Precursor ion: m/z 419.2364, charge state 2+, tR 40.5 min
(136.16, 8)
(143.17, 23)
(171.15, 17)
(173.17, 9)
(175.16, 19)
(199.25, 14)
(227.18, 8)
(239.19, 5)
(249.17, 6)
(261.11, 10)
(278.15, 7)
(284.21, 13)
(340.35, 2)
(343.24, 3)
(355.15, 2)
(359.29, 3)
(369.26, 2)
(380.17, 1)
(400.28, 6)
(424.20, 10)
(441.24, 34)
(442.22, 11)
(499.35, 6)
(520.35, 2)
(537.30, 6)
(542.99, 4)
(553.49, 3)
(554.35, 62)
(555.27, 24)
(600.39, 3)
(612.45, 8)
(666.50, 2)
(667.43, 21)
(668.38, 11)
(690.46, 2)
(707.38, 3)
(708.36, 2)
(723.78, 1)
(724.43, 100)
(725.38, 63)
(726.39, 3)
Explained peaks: 724.43 (y(6)); 554.35 (y(4)); 441.24 (y(3)); 555.27 (y(4) isotope); 143.17 (a(2)); 667.43 (y(5)); 175.16 (y(1)); 171.15 (b(2)); 284.21 (b(3)); 442.22 (y(3) isotope); 668.38 (y(5) isotope); 424.20 (y(3)-NH3); 261.11 (y(2)-NH3); 136.16 (Imm-Y); 278.15 (y(2)); 537.30 (y(4)-NH3); 707.38 (y(6)-NH3); 708.36 (y(6)-NH3 isotope)
Matches:
1) IGILYCR (confidence 99%)
Modified residues: none
Mass error: +0.5 ppm
Explained intensity: 71%
Cleavages seen: 6 of 6
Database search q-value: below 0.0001
Taxon: Mus musculus
Observed mass: 836.458 Da
Stretches of unproven order: none

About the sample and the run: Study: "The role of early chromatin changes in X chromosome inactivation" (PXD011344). Source species: Mus musculus. The study examines the order of chromatin and transcription changes during X chromosome loss of activity, induced by doxycycline-driven Xist expression in female mouse embryonic stem cells. To find HDAC3 interaction partners, anti-FLAG immunoprecipitations from endogenously 3xFLAG-tagged HDAC3 cells were compared with untagged parental cells by label-free mass spectrometry, in five replicates each. Sample details: strain: TX1072 female embryonic stem cell line or derived clone; material: embryonic stem cell nuclear extract; extract: anti-FLAG immunoprecipitation, on-bead digest. Enzymatic digestion was performed using trypsin. These are HCD spectra acquired on Orbitrap Fusion. Fragments were measured at unit resolution, so match them within 0.5 m/z.